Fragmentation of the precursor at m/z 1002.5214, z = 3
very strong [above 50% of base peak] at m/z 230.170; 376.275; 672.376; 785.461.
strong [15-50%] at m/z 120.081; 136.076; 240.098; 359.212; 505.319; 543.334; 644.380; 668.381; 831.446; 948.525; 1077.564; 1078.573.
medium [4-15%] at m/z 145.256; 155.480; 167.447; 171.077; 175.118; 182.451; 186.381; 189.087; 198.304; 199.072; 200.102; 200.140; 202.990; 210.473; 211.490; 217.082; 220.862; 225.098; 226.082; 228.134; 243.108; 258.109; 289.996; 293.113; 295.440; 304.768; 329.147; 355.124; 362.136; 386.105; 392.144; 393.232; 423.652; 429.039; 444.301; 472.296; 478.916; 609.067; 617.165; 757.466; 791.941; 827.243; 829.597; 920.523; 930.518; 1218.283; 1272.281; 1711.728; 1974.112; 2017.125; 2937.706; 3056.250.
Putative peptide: [+229.1629]-EIAELYESEQNIEQAVVYYEK[+229.1629]
How sure: high, 99%
Modified residues: a TMT 6/10/11-plex tag on the N-terminus and a TMT 6/10/11-plex tag on K21
Error: +3.4 ppm
Explained intensity: 70%
Bonds covered: 12 of 20
Protein match: Alpha-soluble NSF attachment protein (KIW84_053848, A0A9D4WW82)
Protein positions: 117-137
Ion assignments: 136.076 (Y immonium) | 189.087 (internal ES-CO) | 199.072 (internal ES-H2O) | 200.102 (internal QA) | 200.140 (internal NI-CO) | 217.082 (internal ES) | 228.134 (internal NI) | 230.170 (cleaved tag) | 240.098 (internal EQ-H2O) | 243.108 (internal QN) | 258.109 (internal EQ) | 293.113 (internal YE) | 329.147 (internal EQA) | 359.212 (b1) | 376.275 (y1) | 444.301 (a2) | 472.296 (b2) | 505.319 (y2) | 543.334 (b3) | 644.380 (a4) | 668.381 (y3) | 672.376 (b4) | 757.466 (a5) | 785.461 (b5) | 831.446 (y4) | 920.523 (a6) | 930.518 (y5) | 948.525 (b6) | 1077.564 (b7)

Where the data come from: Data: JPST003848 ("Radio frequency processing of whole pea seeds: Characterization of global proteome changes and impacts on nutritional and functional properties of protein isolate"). Material from Lathyrus oleraceus subsp. oleraceus was analysed. Experimental condition: material: seed protein isolate. The protease here was trypsin. Peptides were fragmented with HCD and the spectra were recorded on Q Exactive.